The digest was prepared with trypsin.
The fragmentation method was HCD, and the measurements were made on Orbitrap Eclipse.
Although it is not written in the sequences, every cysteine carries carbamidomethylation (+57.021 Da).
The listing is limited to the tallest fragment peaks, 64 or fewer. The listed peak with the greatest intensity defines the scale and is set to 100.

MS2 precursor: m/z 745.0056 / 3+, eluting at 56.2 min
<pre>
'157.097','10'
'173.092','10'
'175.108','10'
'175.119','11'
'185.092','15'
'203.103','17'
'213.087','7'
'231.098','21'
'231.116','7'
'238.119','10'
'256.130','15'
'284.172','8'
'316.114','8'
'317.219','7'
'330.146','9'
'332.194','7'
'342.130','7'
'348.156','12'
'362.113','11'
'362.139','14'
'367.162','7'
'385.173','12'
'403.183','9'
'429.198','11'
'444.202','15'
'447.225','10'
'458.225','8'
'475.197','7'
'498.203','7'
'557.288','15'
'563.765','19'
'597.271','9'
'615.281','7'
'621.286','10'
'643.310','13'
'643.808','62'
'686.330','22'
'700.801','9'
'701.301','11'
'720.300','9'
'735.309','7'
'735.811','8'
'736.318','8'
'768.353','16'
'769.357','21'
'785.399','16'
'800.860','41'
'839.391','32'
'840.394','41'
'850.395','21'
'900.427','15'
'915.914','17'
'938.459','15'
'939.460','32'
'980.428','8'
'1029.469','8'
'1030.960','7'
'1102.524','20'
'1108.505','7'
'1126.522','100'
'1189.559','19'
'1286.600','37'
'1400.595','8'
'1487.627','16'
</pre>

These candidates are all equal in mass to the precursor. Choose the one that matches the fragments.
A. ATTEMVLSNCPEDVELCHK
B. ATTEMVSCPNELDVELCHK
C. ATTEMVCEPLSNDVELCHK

A
b and y ions that find a matching peak: 19 for A, 13 for B and 13 for C.

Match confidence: secure
Assignments: 173.092 b2, 175.108 internal-TT-28, 185.092 internal-TT-18, 203.103 internal-TT, 213.087 internal-TE-18, 231.098 internal-TE, 231.116 internal-MV, 256.130 b3-18, 284.172 y2, 342.130 internal-PED, 362.113 internal-SNC, 362.139 internal-TEM, 385.173 b4-18, 403.183 b4, 444.202 y3, 475.197 internal-LSNC, 557.288 y4, 563.765 y9^2+, 615.281 b6-18, 686.330 y5, 700.801 y11^2+, 701.301 y11^2+ 13C, 735.309 y12-18^2+, 735.811 y12-17^2+, 736.318 y12-17^2+ 13C, 785.399 y6, 800.860 y13^2+, 850.395 y14^2+, 900.427 y7, 915.914 y15^2+, 980.428 y16^2+, 1029.469 y8, 1030.960 y17^2+, 1108.505 y9-18, 1126.522 y9, 1400.595 y11, 1487.627 y12